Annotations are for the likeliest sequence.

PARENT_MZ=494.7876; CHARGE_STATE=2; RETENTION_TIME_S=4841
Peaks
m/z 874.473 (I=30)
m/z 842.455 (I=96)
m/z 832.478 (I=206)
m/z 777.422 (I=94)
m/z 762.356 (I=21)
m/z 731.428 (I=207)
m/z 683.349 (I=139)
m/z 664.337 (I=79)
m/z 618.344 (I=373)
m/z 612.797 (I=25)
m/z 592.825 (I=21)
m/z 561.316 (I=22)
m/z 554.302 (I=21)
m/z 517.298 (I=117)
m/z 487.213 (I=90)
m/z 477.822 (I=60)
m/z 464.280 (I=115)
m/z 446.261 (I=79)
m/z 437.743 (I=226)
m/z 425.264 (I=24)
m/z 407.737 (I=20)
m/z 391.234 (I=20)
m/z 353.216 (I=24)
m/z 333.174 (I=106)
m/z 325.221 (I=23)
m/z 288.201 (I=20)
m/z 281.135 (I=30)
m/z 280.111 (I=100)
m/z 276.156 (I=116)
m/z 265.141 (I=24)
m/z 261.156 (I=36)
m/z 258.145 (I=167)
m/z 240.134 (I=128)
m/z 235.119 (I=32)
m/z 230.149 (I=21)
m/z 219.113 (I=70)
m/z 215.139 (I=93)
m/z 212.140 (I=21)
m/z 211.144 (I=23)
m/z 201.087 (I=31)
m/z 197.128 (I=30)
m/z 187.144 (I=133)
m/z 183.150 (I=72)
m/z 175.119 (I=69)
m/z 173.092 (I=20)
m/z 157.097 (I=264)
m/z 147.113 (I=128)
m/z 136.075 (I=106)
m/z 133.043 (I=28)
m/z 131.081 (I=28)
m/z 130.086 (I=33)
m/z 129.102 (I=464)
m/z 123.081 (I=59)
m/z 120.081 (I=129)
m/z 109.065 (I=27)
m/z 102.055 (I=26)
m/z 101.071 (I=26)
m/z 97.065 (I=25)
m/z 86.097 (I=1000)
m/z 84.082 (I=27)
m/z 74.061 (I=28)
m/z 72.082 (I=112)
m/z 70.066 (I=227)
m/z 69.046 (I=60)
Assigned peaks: 147.113 (y(1)) | 276.156 (y(2)) | 333.174 (y(3)) | 446.261 (y(4)) | 517.298 (y(5)) | 618.344 (y(6)) | 731.428 (y(7)) | 832.478 (y(8)) | 157.097 (b(1)) | 258.145 (b(2)) | 842.455 (b(8)) | 130.086 (y(1)-NH3) | 407.737 (y(8)-H2O++) | 240.134 (b(2)-H2O) | 353.216 (b(3)-H2O) | 129.102 (a(1)) | 230.149 (a(2)) | 173.092 (internal TA) | 187.144 (internal TI-CO) | 197.128 (internal TI-H2O) | 215.139 (internal TI) | 74.061 (immonium T) | 84.082 (immonium K-NH3) | 86.097 (immonium L/I) | 102.055 (immonium E)
Best hit: [+43.0058]-LTITALGEK, secure, 99%
Modifications: carbamylation on the N-terminus | Calculated mass: 987.5601 Da | Precursor error: +0.6 ppm | Residues whose order the peaks leave open: none

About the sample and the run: The biological source of the sample is Homo sapiens. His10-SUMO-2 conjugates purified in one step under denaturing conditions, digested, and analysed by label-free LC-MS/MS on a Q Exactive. Sample details: strain: U2OS; treatment: hydroxyurea; time: 2 h; extract: His10-SUMO-2 conjugate purification (denaturing). Cleaved with trypsin. Peptide fragmentation: HCD.